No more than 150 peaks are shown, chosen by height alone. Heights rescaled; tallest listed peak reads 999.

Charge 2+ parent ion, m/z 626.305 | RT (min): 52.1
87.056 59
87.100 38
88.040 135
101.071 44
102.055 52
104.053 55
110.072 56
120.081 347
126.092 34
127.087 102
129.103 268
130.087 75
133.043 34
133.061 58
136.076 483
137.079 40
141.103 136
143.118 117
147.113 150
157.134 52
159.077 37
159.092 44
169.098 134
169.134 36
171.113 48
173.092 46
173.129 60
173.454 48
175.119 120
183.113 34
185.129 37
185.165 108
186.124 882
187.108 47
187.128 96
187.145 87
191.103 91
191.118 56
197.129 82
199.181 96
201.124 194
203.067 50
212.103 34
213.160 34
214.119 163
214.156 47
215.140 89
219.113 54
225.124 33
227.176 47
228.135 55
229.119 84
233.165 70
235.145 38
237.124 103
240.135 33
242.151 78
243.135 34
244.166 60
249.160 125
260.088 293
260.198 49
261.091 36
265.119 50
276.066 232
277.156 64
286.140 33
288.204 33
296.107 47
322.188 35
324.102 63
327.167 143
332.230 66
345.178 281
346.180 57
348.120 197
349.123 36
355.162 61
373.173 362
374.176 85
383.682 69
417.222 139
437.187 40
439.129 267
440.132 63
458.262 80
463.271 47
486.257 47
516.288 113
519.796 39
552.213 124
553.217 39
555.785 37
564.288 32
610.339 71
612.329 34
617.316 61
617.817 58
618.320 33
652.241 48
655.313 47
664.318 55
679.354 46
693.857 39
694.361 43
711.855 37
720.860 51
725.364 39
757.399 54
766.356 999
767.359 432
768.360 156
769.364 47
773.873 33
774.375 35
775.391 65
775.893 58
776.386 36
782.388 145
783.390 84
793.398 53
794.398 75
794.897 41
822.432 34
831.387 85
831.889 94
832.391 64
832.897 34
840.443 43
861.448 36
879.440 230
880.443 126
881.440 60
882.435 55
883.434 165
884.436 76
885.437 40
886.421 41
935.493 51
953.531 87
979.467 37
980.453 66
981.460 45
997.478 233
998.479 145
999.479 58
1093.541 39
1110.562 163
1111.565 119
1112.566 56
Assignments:
y1	175.119
y2	322.188
y6	766.356
y6²⁺	383.682
y7	879.440
b2	203.067
b3	260.088
b4	373.173
b5	486.257
b4-H2O	355.162
a4	345.178
a5	458.262
internal DGI	286.140
D immonium	88.040
E immonium	102.055
M immonium	104.053
F immonium	120.081
b3 iso1	261.091
a4 iso1	346.180
b4 iso1	374.176
y6 iso1	767.359
y6 iso2	768.360
y6 iso3	769.364
y7 iso1	880.443
y7 iso2	881.440
y7 iso3	882.435
Possible sequences: {"SDGIIPMSEFR": 0.98}
Formula: C54H86N14O18S
Theoretical neutral mass: 1250.5965 Da
Intensity explained: 30%
Cleavages seen: 6 of 10
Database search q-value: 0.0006
Precursor neutral mass: 1250.595 Da
Residues whose order the peaks leave open: S1-D2, P6-E9
Likely co-fragmented peptide: NVDC(+57.02)YIINTGDFMGKK (3+, m/z 625.63): y1 147.113, b2 214.119, y3 332.230, y4 463.271, y5 610.339, b5 652.241, y6 725.364, y7 782.388, y8 883.434, y9 997.478, y10 1110.562

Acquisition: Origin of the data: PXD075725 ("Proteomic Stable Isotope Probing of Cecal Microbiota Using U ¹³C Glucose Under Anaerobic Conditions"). Proteomic stable isotope probing was used to identify active members of mouse cecal microbiota that assimilate carbon from glucose. Cecal microbiota were incubated anaerobically in deoxygenated M9 medium with 100% U-13C glucose, and proteins were analysed by metaproteomics to measure 13C incorporation. Recorded for this sample: organism: mouse cecal microbiota; treatment: 100% U-13C glucose labelling; medium: deoxygenated M9 medium with 0.3 g/L sodium thioglycolate; setting: anaerobic incubation. Cleavage enzyme: trypsin. The peptide ions were fragmented by HCD; the mass spectrometer was Orbitrap Fusion Lumos.